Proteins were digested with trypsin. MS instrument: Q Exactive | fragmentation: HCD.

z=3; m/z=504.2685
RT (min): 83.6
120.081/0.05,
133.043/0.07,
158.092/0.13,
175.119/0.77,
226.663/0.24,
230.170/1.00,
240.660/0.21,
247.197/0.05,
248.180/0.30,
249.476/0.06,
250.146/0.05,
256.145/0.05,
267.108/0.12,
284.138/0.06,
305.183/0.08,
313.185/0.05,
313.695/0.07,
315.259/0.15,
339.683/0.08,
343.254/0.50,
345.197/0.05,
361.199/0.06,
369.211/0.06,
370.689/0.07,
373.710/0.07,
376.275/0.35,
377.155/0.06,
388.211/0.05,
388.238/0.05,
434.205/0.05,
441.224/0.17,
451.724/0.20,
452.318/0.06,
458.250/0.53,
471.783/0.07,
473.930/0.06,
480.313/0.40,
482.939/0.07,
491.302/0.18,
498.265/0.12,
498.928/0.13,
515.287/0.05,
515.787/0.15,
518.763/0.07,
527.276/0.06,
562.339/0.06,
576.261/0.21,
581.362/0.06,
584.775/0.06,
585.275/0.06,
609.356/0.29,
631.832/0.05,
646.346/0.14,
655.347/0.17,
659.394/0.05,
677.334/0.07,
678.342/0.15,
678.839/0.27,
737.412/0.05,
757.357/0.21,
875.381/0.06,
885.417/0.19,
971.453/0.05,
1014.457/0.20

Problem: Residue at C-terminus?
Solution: Residue: arginine (R).

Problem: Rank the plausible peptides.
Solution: {"[TMT6plex]-LHEQC[Carbamidomethyl]RPWR": 0.99}

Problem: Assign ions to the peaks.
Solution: whole tag = 230.170, y(1) = 175.119, y(3) = 458.250, b(1) = 343.254, b(2) = 480.313, b(3) = 609.356, y(5)-NH3 = 757.357, b(2)²⁺ = 240.660, y(8)-NH3²⁺ = 576.261, y(6)²⁺ = 451.724, y(7)-NH3 = 1014.457, y(6)-NH3 = 885.417, y(3)-NH3 = 441.224, a(1) = 315.259, y(1)-NH3 = 158.092, HE internal = 267.108, precursor-H2O³⁺ = 498.265, b(3)²⁺ = 305.183, b(6)-NH3²⁺ = 518.763, immonium C(cam) = 133.043, y(2) = 361.199, b(4)²⁺ = 369.211, y(8)²⁺+i = 585.275, y(8)²⁺ = 584.775, a(2) = 452.318, PW internal = 284.138, b(6)²⁺ = 527.276, a(3) = 581.362, b(4) = 737.412, PW-CO internal = 256.145

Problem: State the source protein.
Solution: Folate receptor alpha (FOLR1, P15328), residues 53 to 61.